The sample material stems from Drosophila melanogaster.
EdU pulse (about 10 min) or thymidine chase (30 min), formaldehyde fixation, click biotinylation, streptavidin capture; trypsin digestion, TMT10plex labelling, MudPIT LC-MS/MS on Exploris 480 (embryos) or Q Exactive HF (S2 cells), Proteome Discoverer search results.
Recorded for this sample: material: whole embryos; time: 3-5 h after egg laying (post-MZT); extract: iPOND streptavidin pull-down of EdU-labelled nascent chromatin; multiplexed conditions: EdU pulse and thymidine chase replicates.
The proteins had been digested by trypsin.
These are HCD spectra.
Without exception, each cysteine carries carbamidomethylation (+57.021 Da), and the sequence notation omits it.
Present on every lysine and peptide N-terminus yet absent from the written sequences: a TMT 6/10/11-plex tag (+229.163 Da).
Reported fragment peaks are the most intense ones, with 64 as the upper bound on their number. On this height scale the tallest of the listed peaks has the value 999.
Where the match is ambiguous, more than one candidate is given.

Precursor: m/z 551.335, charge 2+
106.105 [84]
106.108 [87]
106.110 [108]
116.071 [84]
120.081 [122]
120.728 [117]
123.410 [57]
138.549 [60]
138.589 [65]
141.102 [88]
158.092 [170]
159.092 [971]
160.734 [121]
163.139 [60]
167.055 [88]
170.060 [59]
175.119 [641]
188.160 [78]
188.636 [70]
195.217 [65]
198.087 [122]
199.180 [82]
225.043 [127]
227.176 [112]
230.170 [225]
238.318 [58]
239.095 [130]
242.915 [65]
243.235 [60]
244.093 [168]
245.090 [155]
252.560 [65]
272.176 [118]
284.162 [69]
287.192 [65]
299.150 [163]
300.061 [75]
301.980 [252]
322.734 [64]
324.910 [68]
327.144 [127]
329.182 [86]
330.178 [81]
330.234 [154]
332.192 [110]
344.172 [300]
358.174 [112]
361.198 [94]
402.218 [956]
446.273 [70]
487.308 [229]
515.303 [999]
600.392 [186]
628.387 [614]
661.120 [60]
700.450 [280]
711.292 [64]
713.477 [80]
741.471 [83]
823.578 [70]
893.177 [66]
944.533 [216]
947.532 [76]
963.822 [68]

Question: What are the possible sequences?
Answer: GDIIIWR, probability 99%

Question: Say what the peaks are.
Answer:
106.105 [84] ?
106.108 [87] ?
106.110 [108] ?
116.071 [84] ?
120.081 [122] ?
120.728 [117] ?
123.410 [57] ?
138.549 [60] ?
138.589 [65] ?
141.102 [88] ?
158.092 [170] y1-NH3
159.092 [971] imm(W)
160.734 [121] ?
163.139 [60] ?
167.055 [88] ?
170.060 [59] ?
175.119 [641] y1
188.160 [78] ?
188.636 [70] ?
195.217 [65] ?
198.087 [122] ?
199.180 [82] int(II-CO)
225.043 [127] ?
227.176 [112] int(II)
230.170 [225] intact tag
238.318 [58] ?
239.095 [130] ?
242.915 [65] ?
243.235 [60] ?
244.093 [168] ?
245.090 [155] ?
252.560 [65] ?
272.176 [118] ?
284.162 [69] ?
287.192 [65] b1
299.150 [163] ?
300.061 [75] ?
301.980 [252] ?
322.734 [64] ?
324.910 [68] ?
327.144 [127] ?
329.182 [86] ?
330.178 [81] ?
330.234 [154] ?
332.192 [110] ?
344.172 [300] y2-NH3
358.174 [112] ?
361.198 [94] y2
402.218 [956] b2
446.273 [70] ?
487.308 [229] a3
515.303 [999] b3
600.392 [186] a4
628.387 [614] b4
661.120 [60] ?
700.450 [280] y5
711.292 [64] ?
713.477 [80] a5
741.471 [83] b5
823.578 [70] ?
893.177 [66] ?
944.533 [216] ?
947.532 [76] ?
963.822 [68] ?

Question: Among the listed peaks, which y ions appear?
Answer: y1, y2 and y5.

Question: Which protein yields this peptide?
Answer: EG:115C2.2 protein (Fbgn0001341;l(1)1bi protein) (EG:115C2.2, O77426), residues 945 to 951.

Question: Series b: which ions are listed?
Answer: b1, b2, b3, b4 and b5.